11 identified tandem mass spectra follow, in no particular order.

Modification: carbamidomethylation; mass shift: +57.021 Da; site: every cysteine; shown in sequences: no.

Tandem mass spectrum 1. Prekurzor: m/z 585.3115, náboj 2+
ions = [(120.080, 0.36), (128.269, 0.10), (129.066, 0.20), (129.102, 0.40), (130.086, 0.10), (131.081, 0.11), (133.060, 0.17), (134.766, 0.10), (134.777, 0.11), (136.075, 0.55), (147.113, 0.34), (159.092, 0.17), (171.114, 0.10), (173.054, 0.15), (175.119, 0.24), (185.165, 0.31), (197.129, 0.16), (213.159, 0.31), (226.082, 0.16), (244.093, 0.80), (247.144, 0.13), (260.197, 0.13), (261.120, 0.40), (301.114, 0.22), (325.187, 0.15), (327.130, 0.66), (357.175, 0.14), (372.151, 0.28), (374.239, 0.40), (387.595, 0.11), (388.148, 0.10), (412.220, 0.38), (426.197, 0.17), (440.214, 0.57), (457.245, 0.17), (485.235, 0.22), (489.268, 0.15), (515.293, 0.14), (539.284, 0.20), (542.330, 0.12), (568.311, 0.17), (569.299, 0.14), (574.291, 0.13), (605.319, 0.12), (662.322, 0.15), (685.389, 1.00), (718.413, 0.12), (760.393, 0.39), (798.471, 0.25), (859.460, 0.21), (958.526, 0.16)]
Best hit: AGDQLVPDNLK
ID confidence: 99%
Runners-up: none
Intensity explained: 50%
Bond coverage: 8 of 10
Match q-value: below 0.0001
Observed mass: 1168.608 Da
Assignments: 129.066: b2, 129.102: y1-H2O, 130.086: y1-NH3, 147.113: y1, 226.082: b3-H2O, 244.093: b3, 260.197: y2, 301.114: int(GDQ), 327.130: int(PDN), 357.175: int(DQL), 372.151: b4, 374.239: y3, 426.197: int(VPDN), 440.214: int(PDNL), 485.235: b5, 489.268: y4, 568.311: y5-H2O, 685.389: y6, 798.471: y7

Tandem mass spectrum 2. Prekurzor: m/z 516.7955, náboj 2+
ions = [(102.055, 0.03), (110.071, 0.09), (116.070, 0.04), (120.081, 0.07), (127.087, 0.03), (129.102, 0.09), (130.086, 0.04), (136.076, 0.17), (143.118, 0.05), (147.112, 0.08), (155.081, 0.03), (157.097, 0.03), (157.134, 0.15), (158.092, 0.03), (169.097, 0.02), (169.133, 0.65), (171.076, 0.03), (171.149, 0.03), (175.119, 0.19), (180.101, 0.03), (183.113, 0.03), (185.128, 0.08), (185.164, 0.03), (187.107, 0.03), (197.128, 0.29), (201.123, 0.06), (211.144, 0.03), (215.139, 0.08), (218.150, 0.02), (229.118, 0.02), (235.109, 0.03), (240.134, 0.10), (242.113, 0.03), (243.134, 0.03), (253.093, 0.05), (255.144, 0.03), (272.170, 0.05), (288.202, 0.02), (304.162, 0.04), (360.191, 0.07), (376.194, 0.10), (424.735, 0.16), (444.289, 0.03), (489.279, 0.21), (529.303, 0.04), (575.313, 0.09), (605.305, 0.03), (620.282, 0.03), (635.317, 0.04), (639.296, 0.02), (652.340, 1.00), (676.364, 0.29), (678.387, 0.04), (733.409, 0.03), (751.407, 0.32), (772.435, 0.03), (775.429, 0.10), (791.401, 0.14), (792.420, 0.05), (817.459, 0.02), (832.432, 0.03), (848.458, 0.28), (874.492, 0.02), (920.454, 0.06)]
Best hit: LAPVYLSNR
ID confidence: 99%
Runners-up: none
Intensity explained: 62%
Bond coverage: 6 of 8
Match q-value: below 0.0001
Observed mass: 1031.576 Da
Assignments: 136.076: Imm-Y, 157.134: a2, 158.092: y1-NH3, 169.097: int(AP), 169.133: int(PV-CO), 175.119: y1, 183.113: int(LS-H2O), 185.128: b2, 197.128: int(PV), 201.123: int(LS), 360.191: int(PVY), 376.194: y3, 424.735: y7++, 489.279: y4, 635.317: y5-NH3, 652.340: y5, 751.407: y6, 848.458: y7

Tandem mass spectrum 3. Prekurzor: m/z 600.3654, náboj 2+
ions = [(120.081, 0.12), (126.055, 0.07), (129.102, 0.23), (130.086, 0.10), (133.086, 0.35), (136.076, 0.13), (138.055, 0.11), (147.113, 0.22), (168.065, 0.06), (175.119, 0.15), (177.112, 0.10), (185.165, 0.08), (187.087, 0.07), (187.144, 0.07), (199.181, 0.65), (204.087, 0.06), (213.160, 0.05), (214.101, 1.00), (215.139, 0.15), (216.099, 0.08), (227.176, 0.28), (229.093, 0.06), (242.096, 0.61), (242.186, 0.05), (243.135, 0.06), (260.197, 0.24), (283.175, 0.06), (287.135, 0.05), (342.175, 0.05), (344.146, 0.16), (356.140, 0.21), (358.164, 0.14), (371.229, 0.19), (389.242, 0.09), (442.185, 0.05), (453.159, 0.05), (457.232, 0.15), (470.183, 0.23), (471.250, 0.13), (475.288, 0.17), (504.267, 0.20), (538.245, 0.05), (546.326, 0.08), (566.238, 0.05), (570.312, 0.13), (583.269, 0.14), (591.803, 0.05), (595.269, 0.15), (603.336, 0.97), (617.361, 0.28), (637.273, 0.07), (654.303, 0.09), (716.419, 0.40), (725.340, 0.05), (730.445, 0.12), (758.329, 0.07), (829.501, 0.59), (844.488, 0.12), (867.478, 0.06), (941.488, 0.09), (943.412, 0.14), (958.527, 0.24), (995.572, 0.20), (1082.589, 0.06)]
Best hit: KLLDLIEDLK
ID confidence: 85%
Runners-up: something unlisted (confidence 15%)
Intensity explained: 9%
Bond coverage: 4 of 9
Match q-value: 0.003
Observed mass: 1198.716 Da
Assignments: 129.102: y1-H2O, 130.086: y1-NH3, 147.113: y1, 242.186: b2, 260.197: y2, 504.267: y4

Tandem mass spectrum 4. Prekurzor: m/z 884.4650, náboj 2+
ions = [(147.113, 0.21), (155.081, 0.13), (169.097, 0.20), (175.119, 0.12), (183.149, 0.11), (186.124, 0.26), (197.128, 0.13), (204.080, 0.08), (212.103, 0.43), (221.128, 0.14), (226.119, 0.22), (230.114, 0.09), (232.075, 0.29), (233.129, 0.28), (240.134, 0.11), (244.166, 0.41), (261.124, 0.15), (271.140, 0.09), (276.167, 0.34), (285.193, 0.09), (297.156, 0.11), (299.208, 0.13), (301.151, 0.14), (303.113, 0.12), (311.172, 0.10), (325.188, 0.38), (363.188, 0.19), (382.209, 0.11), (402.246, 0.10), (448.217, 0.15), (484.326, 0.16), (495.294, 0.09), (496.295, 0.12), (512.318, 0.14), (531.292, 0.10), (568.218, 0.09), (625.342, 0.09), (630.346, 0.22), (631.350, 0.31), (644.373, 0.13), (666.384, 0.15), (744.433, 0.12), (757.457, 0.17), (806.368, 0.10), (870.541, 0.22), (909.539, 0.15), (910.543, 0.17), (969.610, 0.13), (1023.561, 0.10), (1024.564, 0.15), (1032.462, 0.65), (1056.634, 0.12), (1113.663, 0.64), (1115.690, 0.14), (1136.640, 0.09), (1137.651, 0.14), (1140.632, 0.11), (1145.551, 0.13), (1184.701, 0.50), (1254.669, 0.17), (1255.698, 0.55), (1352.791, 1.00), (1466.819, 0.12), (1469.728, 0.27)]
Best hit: GKIPNLLPEGSVDGDTR
ID confidence: 99%
Runners-up: none
Intensity explained: 18%
Bond coverage: 8 of 16
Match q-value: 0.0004
Observed mass: 1766.915 Da
Assignments: 169.097: b2-NH3, 175.119: y1, 186.124: b2, 276.167: y2, 299.208: b3, 448.217: y4, 806.368: y8, 1032.462: y10, 1145.551: y11, 1469.728: y14

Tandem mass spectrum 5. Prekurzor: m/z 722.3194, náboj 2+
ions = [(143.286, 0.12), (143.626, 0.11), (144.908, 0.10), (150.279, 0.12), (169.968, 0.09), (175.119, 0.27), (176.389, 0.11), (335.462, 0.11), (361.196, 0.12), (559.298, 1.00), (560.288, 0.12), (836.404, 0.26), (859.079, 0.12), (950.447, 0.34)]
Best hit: TSGTM[Oxidation]NNYPTWR
ID confidence: 90%
Runners-up: none
Intensity explained: 66%
Bond coverage: 5 of 11
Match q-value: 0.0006
Observed mass: 1442.624 Da
Assignments: 175.119: y1, 361.196: y2, 559.298: y4, 836.404: y6, 950.447: y7

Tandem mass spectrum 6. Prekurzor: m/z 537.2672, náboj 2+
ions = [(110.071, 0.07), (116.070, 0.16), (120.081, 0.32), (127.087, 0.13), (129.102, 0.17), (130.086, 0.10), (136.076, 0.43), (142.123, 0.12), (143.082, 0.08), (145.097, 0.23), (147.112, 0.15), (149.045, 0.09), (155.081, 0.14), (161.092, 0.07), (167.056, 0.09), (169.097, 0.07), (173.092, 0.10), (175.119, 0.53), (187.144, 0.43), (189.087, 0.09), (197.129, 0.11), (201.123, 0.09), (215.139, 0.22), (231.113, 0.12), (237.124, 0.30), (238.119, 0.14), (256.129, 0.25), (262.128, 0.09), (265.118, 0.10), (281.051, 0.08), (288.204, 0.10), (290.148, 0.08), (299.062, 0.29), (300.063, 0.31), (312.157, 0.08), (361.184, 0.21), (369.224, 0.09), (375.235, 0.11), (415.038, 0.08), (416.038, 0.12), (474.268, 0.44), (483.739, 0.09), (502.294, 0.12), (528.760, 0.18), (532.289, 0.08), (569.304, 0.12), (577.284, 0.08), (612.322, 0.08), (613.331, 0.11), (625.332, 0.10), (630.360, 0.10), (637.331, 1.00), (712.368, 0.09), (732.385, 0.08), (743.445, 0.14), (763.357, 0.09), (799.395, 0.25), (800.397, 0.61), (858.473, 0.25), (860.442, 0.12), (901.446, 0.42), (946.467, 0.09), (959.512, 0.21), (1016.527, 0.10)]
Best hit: ATTYYLADR
ID confidence: 99%
Runners-up: none
Intensity explained: 44%
Bond coverage: 7 of 8
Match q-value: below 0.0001
Observed mass: 1072.520 Da
Assignments: 136.076: Imm-Y, 145.097: a2, 155.081: b2-H2O, 173.092: b2, 175.119: y1, 237.124: int(TY-CO), 256.129: b3-H2O, 265.118: int(TY), 290.148: y2, 361.184: y3, 474.268: y4, 528.760: precursor-NH3++, 637.331: y5, 800.397: y6, 901.446: y7

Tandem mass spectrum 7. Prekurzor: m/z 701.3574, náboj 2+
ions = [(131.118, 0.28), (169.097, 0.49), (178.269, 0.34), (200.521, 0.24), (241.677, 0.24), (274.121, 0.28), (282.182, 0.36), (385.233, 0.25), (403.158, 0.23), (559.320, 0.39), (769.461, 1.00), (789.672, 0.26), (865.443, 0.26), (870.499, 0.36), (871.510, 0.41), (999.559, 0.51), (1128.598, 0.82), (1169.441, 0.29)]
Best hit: LCEETPITSVPR
ID confidence: 90%
Runners-up: none
Intensity explained: 55%
Bond coverage: 5 of 11
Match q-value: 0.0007
Observed mass: 1400.700 Da
Assignments: 274.121: b2, 385.233: y7++, 403.158: b3, 559.320: y5, 769.461: y7, 870.499: y8, 999.559: y9, 1128.598: y10

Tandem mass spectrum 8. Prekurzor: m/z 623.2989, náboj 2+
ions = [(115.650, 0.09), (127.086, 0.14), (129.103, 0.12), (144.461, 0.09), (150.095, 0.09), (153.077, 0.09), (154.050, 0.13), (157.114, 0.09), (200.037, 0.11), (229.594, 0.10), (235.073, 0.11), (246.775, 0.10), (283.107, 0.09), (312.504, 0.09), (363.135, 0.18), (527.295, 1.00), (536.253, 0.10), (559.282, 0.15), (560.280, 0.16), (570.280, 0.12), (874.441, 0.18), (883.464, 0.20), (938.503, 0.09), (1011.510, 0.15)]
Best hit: SM[Oxidation]QQLDPSPAR
ID confidence: 90%
Runners-up: none
Intensity explained: 43%
Bond coverage: 3 of 10
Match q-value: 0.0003
Observed mass: 1244.583 Da
Assignments: 235.073: b2, 363.135: b3, 527.295: y5, 883.464: y8, 1011.510: y9

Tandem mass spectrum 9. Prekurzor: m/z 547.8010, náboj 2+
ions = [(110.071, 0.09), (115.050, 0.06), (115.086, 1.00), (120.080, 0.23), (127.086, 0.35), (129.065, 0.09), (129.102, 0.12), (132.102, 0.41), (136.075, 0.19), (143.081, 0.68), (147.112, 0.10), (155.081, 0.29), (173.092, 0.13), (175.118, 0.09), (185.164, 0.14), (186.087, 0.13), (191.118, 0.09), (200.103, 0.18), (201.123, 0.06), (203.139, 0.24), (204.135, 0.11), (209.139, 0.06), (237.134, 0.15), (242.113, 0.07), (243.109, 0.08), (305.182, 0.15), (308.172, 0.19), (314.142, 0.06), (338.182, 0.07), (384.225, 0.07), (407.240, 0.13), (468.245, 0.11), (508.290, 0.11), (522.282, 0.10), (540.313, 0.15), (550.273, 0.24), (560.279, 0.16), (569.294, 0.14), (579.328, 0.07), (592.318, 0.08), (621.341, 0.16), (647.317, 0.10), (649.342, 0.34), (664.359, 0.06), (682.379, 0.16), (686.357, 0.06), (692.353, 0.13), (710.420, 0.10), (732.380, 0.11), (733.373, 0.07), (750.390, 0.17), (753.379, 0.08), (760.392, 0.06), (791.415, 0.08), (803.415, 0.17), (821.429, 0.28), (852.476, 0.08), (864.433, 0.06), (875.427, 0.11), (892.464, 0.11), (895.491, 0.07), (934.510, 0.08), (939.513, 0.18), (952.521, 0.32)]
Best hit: AAGGQGLHVTAL
ID confidence: 99%
Runners-up: none
Intensity explained: 42%
Bond coverage: 8 of 11
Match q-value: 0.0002
Observed mass: 1093.587 Da
Assignments: 110.071: Imm-H, 115.086: a2, 132.102: y1, 143.081: b2, 186.087: int(AGG), 200.103: b3, 203.139: y2, 243.109: int(GGQ), 308.172: int(GLH), 338.182: int(HVT), 407.240: int(GLHV), 540.313: y5, 692.353: b8, 710.420: y7, 791.415: b9, 892.464: b10, 895.491: y9, 934.510: y10-H2O, 952.521: y10

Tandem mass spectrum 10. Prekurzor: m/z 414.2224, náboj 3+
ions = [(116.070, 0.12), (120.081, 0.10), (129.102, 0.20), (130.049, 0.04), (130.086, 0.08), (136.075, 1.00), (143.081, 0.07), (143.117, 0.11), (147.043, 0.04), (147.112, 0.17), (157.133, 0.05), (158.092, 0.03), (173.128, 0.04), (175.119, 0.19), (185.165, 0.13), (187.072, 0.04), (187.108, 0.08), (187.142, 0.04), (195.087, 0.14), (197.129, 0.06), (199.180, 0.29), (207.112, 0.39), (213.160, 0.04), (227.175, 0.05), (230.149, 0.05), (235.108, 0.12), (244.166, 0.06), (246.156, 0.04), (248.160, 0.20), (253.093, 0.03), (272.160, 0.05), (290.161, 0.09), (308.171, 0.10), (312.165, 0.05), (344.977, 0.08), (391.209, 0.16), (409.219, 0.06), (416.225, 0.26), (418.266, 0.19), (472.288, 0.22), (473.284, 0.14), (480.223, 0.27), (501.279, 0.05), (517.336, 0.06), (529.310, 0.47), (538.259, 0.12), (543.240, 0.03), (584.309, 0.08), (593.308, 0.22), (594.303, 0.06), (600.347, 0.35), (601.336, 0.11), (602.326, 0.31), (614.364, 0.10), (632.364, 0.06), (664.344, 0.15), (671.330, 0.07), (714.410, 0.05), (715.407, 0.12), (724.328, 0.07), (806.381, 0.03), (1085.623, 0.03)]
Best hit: HGLTEADVGITK
ID confidence: 99%
Runners-up: none
Intensity explained: 23%
Bond coverage: 9 of 11
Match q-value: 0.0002
Observed mass: 1239.645 Da
Assignments: 116.070: y2-NH3++, 129.102: y1-H2O, 130.086: y1-NH3, 147.112: y1, 195.087: b2, 230.149: y2-H2O, 248.160: y2, 272.160: int(GLT), 290.161: b3-H2O, 308.171: b3, 391.209: b4-H2O, 409.219: b4, 418.266: y4, 517.336: y5, 538.259: b5, 632.364: y6, 724.328: b7

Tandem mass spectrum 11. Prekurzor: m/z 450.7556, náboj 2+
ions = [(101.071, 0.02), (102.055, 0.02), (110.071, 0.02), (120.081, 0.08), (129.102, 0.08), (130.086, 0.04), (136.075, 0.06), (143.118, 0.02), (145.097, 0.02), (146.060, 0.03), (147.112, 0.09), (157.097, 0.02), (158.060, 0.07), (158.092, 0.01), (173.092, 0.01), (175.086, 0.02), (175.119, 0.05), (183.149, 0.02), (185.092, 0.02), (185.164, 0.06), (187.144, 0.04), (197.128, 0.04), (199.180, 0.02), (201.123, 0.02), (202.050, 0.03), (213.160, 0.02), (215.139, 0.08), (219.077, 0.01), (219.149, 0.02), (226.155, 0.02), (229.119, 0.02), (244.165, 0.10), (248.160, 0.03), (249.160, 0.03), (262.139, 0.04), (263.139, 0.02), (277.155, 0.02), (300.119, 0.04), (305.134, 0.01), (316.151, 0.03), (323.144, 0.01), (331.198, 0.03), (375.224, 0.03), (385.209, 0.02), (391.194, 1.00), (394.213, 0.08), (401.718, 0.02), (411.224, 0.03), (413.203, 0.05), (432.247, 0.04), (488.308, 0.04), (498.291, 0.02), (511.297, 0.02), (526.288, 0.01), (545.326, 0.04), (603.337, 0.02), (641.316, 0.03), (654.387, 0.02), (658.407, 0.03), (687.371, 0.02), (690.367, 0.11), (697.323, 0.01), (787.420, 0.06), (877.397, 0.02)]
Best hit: IPSDLLDK
ID confidence: 99%
Runners-up: none
Intensity explained: 22%
Bond coverage: 7 of 7
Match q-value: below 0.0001
Observed mass: 899.497 Da
Assignments: 129.102: y1-H2O, 130.086: y1-NH3, 147.112: y1, 183.149: a2, 262.139: y2, 375.224: y3, 385.209: y7-H2O++, 394.213: y7++, 413.203: b4, 488.308: y4, 498.291: a5, 526.288: b5, 603.337: y5, 690.367: y6, 787.420: y7

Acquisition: Sample species: Homo sapiens. Sample conditions: strain: OSU-CLL; material: cells; treatment: alkyne-tagged analog 19; time: 2 h; extract: click-chemistry biotin azide streptavidin pull-down, tryptic digest. Enzyme used for proteolysis: trypsin. Acquisition: HCD on Orbitrap Fusion Lumos.